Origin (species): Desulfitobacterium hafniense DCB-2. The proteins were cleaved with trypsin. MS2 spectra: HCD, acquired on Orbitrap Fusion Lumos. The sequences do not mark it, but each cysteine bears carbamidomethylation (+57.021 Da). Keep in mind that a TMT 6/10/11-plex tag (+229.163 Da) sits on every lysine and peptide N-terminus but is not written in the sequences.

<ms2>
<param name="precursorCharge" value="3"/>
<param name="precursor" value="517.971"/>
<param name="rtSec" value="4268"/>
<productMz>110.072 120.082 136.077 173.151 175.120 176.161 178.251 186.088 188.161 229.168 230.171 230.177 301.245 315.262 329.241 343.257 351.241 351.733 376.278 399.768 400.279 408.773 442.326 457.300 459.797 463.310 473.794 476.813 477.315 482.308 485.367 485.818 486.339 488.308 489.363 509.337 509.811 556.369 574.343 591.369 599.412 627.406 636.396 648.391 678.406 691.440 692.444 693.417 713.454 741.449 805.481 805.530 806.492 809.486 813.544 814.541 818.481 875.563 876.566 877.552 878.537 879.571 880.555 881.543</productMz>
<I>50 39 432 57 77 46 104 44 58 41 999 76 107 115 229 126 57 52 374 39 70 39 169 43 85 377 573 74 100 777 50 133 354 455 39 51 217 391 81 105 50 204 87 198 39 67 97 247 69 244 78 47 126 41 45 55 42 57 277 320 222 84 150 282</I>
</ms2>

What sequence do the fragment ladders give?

With m/z 517.971 and charge 3+, the precursor has a neutral mass of 1550.891 Da.

Start at 19.018 (water plus a proton) and follow the y series from the C-terminus:
y1 376.278: +357.260 = K(+229.16)
y2 463.310: +87.032 = S
y3 591.369: +128.059 = Q
y4 648.391: +57.022 = G
Mass difference, last y ion to MH+: 903.51 = unidentified residues

For the b series, read from the N-terminus and start from a proton (1.007):
b1 329.241: +328.234 = V with the terminal +229.16
b2 442.326: +113.085 = L/I
b3 556.369: +114.043 = N
b4 627.406: +71.037 = A
b5 741.449: +114.043 = N

b 741.449 plus y 648.391 differs from the neutral mass plus two protons by 163.07 = Y

Matched peptide: VLNANYGQSK. Calculated mass: 1550.882 Da. The ladders do not distinguish L from I.

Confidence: 99%
Peak annotations: 136.077: imm. Y; 230.171: cleaved tag; 301.245: a1; 329.241: b1; 376.278: y1; 442.326: b2; 463.310: y2; 556.369: b3; 574.343: y3-NH3; 591.369: y3; 599.412: a4; 627.406: b4; 648.391: y4; 713.454: a5; 741.449: b5